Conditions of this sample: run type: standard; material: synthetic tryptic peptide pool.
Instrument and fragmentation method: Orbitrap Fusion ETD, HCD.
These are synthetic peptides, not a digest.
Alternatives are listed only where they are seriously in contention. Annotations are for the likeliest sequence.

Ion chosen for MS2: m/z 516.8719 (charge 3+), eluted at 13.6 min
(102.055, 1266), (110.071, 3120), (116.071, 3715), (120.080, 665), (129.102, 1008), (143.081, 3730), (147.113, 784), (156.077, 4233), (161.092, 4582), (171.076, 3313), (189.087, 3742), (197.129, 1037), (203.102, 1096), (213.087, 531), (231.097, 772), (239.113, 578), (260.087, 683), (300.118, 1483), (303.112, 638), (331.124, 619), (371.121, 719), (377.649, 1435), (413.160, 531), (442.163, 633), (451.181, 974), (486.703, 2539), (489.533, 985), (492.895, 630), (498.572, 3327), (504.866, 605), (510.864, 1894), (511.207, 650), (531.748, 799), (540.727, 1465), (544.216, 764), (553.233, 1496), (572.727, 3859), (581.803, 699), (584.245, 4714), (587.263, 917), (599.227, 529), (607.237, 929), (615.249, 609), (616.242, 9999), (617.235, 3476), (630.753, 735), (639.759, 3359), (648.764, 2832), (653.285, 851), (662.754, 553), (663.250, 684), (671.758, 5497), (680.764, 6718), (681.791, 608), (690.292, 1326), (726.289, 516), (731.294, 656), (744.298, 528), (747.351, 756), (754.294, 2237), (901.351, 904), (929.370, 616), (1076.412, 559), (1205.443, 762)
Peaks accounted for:
y1 +H 156.077
y2 +M[+15.9949] 303.112
y5 +GEQ 617.235
y6 +H 754.294
y6++ 377.649
y7++ +F 451.181
y8++ +A 486.703
y9++ +D 544.216
y10++ +G 572.727
y11++ +S 616.242
y12++ +E 680.764
y13++ +T 731.294
b2 +ST 189.087
y2-CH4SO 239.113
y3-H2O 413.160
y5-CH4SO 553.233
y5-H2O 599.227
y6-CH4SO 690.292
y10-CH4SO++ 540.727
y11-CH4SO++ 584.245
y11-H2O++ 607.237
y12-CH4SO++ 648.764
y12-H2O++ 671.758
b2-H2O 171.076
b3-H2O 300.118
a2 161.092
precursor-H2O+++ 510.864
int(TE-CO) 203.102
int(TE-H2O) 213.087
int(TE) 231.097
int(SGD) 260.087
int(SGDA) 331.124
imm E 102.055
imm H 110.071
imm F 120.080
precursor-H2O+++ isotope 511.207
Possible sequences:
* STESGDAFHGEQM[+15.9949]H (99%)
Monoisotopic mass: 1547.5947 Da | Cleavages seen: 11 of 13 | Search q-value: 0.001 | Peptide ends: one end was not made by the enzyme | Order not fixed by the main ion series: G10-Q12